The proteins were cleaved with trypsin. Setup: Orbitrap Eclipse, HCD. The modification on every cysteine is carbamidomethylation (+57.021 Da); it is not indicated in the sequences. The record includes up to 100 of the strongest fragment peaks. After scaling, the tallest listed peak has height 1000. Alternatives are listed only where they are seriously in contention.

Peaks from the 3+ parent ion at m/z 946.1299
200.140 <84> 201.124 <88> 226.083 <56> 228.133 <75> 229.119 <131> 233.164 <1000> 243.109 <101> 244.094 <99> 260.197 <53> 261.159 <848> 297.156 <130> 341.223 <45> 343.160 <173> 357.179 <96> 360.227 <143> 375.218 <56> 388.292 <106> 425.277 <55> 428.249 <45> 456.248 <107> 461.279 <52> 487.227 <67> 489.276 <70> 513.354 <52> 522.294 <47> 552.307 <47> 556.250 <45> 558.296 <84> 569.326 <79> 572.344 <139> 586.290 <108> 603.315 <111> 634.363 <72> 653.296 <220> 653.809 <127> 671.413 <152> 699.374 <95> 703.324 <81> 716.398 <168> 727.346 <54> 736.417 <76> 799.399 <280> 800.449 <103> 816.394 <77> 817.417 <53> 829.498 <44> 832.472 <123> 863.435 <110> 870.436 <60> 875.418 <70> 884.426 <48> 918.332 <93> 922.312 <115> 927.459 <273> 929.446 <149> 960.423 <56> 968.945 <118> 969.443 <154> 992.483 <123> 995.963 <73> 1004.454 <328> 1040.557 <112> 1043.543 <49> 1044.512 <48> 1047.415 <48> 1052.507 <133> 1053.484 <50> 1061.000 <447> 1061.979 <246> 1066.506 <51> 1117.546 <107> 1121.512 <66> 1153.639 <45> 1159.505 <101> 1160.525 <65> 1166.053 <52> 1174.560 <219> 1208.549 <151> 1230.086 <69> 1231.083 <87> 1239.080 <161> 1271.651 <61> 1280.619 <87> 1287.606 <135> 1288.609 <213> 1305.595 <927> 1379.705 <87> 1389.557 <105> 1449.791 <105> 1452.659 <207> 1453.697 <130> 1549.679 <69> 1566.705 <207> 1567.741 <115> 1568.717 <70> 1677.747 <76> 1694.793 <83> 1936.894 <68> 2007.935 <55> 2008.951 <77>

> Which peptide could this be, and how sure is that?
#1 FLVENILANQQNFPSEENDMDKIK (prob. 99%)

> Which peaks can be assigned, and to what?
  200.140 int. NI-28
  201.124 int. VE-28
  226.083 int. EN-18
  228.133 int. NI
  229.119 int. VE
  233.164 a2
  243.109 int. NQ
  244.094 int. EN
  260.197 y2
  261.159 b2
  343.160 int. VEN
  357.179 int. ENI
  360.227 b3
  388.292 y3
  456.248 int. LVEN
  461.279 a4
  489.276 b4
  586.290 b5-17
  603.315 b5
  634.363 y5
  653.296 y11^2+
  699.374 b6-17
  716.398 b6
  829.498 b7
  863.435 y7
  960.423 y16-17^2+
  968.945 y16^2+
  969.443 y16^2+ 13C
  992.483 y8
  995.963 y17-17^2+
  1004.454 y17^2+
  1052.507 y18-17^2+
  1061.000 y18^2+
  1117.546 y19^2+
  1121.512 y9
  1166.053 y20-17^2+
  1174.560 y20^2+
  1208.549 y10
  1230.086 y21-18^2+
  1239.080 y21^2+
  1287.606 y11-18
  1288.609 y22^2+
  1305.595 y11
  1452.659 y12
  1549.679 y13-17
  1566.705 y13
  1677.747 y14-17
  1694.793 y14
  1936.894 y16
  2007.935 y17
  2008.951 y17 13C

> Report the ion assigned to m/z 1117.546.
m/z 1117.546 is due to y19^2+, that is, the last 19 residues (ILANQQNFPSEENDMDKIK), charge 2+.

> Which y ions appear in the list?
y2, y3, y5, y7, y8, y9, y10, y11, y12, y13, y14, y16, y17, y18, y19, y20, y21 and y22.

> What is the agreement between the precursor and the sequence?
The error is -2.5 ppm relative to the theoretical m/z of 946.1322.

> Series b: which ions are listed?
b2, b3, b4, b5, b6 and b7.